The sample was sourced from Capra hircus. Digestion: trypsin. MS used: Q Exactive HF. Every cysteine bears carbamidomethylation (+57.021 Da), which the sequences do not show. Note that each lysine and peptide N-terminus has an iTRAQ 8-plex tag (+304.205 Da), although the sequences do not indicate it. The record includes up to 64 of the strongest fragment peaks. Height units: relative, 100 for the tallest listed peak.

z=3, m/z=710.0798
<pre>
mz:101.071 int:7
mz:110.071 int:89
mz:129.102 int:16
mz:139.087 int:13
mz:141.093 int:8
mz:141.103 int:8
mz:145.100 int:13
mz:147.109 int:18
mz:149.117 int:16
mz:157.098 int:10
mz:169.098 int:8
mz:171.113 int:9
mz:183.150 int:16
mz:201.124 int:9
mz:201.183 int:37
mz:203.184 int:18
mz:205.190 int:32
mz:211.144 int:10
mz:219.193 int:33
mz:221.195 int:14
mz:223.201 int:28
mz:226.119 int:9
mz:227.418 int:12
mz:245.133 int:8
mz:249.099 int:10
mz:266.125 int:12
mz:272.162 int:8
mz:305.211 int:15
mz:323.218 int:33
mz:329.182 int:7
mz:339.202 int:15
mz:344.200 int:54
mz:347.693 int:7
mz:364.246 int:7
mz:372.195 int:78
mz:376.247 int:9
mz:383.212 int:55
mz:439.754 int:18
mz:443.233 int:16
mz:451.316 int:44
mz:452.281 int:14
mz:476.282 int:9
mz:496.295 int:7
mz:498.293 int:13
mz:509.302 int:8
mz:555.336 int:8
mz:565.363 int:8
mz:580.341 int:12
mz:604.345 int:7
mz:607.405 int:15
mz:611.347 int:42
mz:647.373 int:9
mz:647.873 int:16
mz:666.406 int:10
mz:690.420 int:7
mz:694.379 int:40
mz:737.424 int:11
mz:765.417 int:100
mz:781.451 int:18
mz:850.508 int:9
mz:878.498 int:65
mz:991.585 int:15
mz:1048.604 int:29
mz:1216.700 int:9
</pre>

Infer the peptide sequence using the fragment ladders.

The precursor sits at m/z 710.0798 with charge 3+, so the neutral mass is 2127.218 Da.

y ions in order from the C-terminus, measured from water plus a proton (19.018):
y1 451.316: +432.298 = K(+304.21)
y2 611.347: +160.031 = C(+57.02)
y4 781.451: +170.104 = a gap that could be A + V, or G + L/I
From the final y ion to the full peptide (MH+): 1346.77 = residues left unassigned

Series: b; read from: N-terminus; start: a proton (1.007):
b1 452.281: +451.274 = F with the terminal +304.21
b2 509.302: +57.021 = G
b3 580.341: +71.039 = A
b4 694.379: +114.038 = N
b5 765.417: +71.038 = A
b6 878.498: +113.081 = L/I
b7 991.585: +113.087 = L/I
b8 1048.604: +57.019 = G

Across the two ladders, b 1048.604 to the complement of y 781.451: 299.18 = a gap that could be L/I + W

Partial sequence: FGANALLG[299.18 Da][170.104 Da]CK. L is written for L/I.

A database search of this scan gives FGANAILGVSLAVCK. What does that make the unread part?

299.18 Da is VSL, whose residues add up to 299.185.
170.104 Da is AV, whose residues add up to 170.106.
The peptide's calculated mass is 2127.234 Da.

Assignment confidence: 0.99
Peak assignments:
765.417 b5
878.498 b6
451.316 y1
611.347 y2
694.379 b4
1048.604 b8
781.451 y4
991.585 b7
305.211 intact tag
452.281 b1
580.341 b3
737.424 a5
1216.700 b10-H2O
850.508 a6
272.162 SLA internal
509.302 b2